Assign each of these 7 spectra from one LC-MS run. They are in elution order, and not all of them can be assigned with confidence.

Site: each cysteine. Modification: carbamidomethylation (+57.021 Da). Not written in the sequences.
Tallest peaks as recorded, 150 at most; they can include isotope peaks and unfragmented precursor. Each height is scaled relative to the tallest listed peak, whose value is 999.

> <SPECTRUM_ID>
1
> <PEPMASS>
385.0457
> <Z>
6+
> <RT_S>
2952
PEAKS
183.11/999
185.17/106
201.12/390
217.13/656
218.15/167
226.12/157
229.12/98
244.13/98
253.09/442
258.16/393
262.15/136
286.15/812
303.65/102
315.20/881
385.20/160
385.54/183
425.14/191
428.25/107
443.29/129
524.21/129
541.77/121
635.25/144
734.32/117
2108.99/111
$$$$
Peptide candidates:
* EVDHGDVKVEDLADKIVKPAK	weak, 60%
* other	weak, 40%
Ion assignments:
201.12  a2
218.15  y2
229.12  b2
315.20  y3
425.14  internal DHGD
428.25  internal LADK
443.29  y4
635.25  b6-H2O
734.32  b7-H2O

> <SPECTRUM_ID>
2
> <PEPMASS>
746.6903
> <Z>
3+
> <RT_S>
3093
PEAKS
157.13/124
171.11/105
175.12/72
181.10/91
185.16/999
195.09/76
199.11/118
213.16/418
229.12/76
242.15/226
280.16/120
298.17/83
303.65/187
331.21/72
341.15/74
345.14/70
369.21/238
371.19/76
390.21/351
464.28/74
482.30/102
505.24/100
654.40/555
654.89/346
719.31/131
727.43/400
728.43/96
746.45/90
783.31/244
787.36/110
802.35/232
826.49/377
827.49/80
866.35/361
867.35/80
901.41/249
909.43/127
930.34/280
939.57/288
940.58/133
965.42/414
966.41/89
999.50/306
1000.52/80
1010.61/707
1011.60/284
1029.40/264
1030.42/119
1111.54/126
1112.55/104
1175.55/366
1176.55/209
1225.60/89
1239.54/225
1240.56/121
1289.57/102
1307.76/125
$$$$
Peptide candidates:
* LVETQDAKNPIVM(+15.99)MM(+15.99)DSGAR	weak, 45%
* LVETQDAKNPIVM(+15.99)M(+15.99)MDSGAR	weak, 40%
Ion assignments for the leading candidate:
175.12  y1
185.16  a2
213.16  b2
390.21  y4
505.24  y5
719.31  y7-CH4SO
783.31  y7
866.35  y8-CH4SO
867.35  y8-CH4SO 13C
930.34  y8
965.42  y9-CH4SO
966.41  y9-CH4SO 13C
999.50  b9
1029.40  y9
1175.55  y11-CH4SO
1176.55  y11-CH4SO 13C
1239.54  y11

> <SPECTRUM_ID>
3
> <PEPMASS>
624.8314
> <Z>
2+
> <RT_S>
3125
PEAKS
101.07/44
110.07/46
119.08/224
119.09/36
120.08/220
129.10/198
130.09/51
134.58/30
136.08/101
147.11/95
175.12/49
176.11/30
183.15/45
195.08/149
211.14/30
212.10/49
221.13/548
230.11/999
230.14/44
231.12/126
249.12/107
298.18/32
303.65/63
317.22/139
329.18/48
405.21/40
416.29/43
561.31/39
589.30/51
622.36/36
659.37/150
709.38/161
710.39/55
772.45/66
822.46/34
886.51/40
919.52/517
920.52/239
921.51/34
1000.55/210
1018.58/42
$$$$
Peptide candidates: unknown

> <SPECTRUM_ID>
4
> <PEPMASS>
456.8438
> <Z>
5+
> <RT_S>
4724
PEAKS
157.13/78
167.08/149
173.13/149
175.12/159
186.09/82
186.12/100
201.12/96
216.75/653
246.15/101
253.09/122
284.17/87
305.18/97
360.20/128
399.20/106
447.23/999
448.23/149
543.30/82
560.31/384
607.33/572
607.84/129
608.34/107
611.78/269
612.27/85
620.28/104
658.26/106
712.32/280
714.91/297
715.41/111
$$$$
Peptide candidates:
* QMIAYHEAGHTIVGLVLSNAR	strong, 90%
Ion assignments:
173.13  internal LS-CO
175.12  y1
186.09  internal NA
201.12  internal LS
246.15  y2
360.20  y3
447.23  y4
448.23  y4 13C
560.31  y5
620.28  b11++

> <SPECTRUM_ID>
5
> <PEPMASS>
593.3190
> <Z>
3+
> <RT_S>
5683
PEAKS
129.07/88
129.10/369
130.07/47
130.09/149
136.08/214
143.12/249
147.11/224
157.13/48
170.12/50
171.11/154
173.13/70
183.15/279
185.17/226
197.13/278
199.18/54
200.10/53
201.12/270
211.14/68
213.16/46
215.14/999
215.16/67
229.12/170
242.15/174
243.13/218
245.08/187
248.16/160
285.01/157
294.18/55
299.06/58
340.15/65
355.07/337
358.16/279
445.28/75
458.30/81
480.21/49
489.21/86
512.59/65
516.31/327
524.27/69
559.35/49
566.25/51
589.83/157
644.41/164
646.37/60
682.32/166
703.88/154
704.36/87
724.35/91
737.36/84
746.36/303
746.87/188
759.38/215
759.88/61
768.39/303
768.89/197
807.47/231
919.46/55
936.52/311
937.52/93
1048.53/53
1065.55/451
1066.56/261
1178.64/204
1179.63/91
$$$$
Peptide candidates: no reliable match
A peptide near this m/z would explain some peaks: AGLEDLLEEYKAGQLK (3+), giving b2 129.07, y1 147.11, b3 242.15, y4 445.28, y5 516.31, y6 644.41, y7 807.47, y8 936.52, y9 1065.55, y10 1178.64

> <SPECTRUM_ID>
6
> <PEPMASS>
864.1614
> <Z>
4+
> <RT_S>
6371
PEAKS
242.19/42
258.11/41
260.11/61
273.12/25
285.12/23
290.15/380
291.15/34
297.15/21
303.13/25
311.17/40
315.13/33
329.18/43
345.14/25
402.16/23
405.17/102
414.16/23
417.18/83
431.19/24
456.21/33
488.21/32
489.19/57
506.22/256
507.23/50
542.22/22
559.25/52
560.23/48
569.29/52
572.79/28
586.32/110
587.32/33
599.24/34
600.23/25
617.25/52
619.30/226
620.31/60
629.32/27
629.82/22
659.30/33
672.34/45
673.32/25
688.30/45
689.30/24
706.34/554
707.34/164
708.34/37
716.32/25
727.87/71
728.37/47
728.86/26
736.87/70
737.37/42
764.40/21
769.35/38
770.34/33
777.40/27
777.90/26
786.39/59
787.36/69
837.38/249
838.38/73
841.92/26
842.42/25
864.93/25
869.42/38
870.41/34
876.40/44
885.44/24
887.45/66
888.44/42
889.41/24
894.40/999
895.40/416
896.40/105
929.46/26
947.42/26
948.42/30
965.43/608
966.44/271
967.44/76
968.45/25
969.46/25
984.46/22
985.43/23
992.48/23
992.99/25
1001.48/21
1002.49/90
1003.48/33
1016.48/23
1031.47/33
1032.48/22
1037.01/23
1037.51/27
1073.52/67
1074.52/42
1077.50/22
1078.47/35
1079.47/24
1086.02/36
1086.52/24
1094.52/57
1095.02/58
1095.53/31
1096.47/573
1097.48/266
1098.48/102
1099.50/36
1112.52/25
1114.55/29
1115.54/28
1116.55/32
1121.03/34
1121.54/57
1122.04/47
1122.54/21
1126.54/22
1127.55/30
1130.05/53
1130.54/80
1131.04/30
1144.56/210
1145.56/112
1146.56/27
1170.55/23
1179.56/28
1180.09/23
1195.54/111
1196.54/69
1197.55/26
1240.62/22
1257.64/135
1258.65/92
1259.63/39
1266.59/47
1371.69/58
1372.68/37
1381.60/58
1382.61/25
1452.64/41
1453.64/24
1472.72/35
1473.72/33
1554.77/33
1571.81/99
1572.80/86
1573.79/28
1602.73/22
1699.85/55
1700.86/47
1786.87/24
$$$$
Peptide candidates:
* IKTENPGFDAALNTVQSSQADAVMAGMSITDDR	very strong, 99%
Ion assignments:
242.19  b2
260.11  internal MAG
273.12  y2-NH3
285.12  internal QSS-H2O
290.15  y2
291.15  y2 13C
303.13  internal QSS
311.17  internal LNT-H2O
315.13  internal QAD
329.18  internal LNT
345.14  internal TEN
402.16  internal SQAD
405.17  y3
417.18  internal PGFD
431.19  internal QSSQ
488.21  y4-H2O
489.19  y4-NH3
506.22  y4
507.23  y4 13C
559.25  internal PGFDAA
569.29  b5-NH3
572.79  b11++
586.32  b5
587.32  b5 13C
619.30  y5
620.31  y5 13C
629.32  b12++
706.34  y6
707.34  y6 13C
708.34  y6 13C2
727.87  b14-H2O++
728.37  b14-H2O++ 13C
728.86  b14-H2O++ 13C2
736.87  b14++
737.37  b14++ 13C
777.40  b15-H2O++
777.90  b15-H2O++ 13C
837.38  y7
838.38  y7 13C
841.92  b16-NH3++
842.42  b16-NH3++ 13C
876.40  y8-H2O
885.44  b17-NH3++
887.45  b8
894.40  y8
895.40  y8 13C
896.40  y8 13C2
947.42  y9-H2O
948.42  y9-NH3
965.43  y9
966.44  y9 13C
967.44  y9 13C2
984.46  b9-H2O
992.48  b19-H2O++
992.99  b19-H2O++ 13C
1002.49  b9
1037.01  b20++
1037.51  b20++ 13C
1073.52  b10
1074.52  b10 13C
1078.47  y10-H2O
1079.47  y10-H2O 13C
1086.02  b21-NH3++
1086.52  b21-NH3++ 13C
1094.52  b21++
1095.02  b21++ 13C
1095.53  b21++ 13C2
1096.47  y10
1097.48  y10 13C
1098.48  y10 13C2
1121.03  b22-H2O++
1121.54  b22-NH3++
1122.04  b22-NH3++ 13C
1122.54  b22-NH3++ 13C2
1126.54  b11-H2O
1127.55  b11-NH3
1130.05  b22++
1144.56  b11
1145.56  b11 13C
1195.54  y11
1196.54  y11 13C
1197.55  y11 13C2
1240.62  b12-NH3
1257.64  b12
1258.65  b12 13C
1266.59  y12
1371.69  b13
1381.60  y13
1382.61  y13 13C
1452.64  y14
1453.64  y14 13C
1472.72  b14
1473.72  b14 13C
1554.77  b15-NH3
1571.81  b15
1572.80  b15 13C
1699.85  b16
1700.86  b16 13C
1786.87  b17

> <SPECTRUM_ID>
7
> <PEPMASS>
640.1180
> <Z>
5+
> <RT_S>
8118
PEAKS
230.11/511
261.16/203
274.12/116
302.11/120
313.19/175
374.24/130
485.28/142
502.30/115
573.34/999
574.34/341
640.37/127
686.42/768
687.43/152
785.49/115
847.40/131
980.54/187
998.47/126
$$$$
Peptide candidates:
* TQFEEELDKLHNQFYAMGTEVLAQINK	strong, 90%
Ion assignments:
230.11  b2
261.16  y2
313.19  internal LAQ
374.24  y3
485.28  y4-NH3
502.30  y4
573.34  y5
574.34  y5 13C
686.42  y6
687.43  y6 13C
785.49  y7

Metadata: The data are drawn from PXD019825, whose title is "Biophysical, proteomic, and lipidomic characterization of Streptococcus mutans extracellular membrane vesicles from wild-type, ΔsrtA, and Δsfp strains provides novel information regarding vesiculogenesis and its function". Taxon: Streptococcus mutans serotype C. Recorded for this sample: material: cytoplasmic membrane; medium: Terleckyj defined medium; genotype: srtA deletion. Enzyme: trypsin. Instrument: Q Exactive HF.